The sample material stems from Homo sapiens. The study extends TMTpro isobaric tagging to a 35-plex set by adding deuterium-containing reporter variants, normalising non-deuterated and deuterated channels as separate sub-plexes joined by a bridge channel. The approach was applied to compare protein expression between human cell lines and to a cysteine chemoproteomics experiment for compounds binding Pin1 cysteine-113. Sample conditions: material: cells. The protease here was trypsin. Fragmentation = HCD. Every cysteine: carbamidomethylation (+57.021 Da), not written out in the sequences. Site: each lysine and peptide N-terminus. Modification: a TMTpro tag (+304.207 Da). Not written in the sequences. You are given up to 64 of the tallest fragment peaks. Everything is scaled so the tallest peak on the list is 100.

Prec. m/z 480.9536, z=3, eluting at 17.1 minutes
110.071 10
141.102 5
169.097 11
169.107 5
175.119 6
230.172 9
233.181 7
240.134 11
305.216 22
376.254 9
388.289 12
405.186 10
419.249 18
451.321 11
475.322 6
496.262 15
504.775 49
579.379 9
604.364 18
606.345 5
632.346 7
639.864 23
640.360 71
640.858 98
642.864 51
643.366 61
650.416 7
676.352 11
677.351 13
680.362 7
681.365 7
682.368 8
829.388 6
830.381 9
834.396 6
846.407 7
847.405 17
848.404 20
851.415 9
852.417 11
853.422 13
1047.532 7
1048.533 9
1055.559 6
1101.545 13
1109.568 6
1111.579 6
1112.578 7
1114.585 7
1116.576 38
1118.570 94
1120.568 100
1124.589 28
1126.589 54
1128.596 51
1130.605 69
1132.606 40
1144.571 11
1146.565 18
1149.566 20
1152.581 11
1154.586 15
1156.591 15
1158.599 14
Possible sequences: no reliable match
Observed mass: 1439.839 Da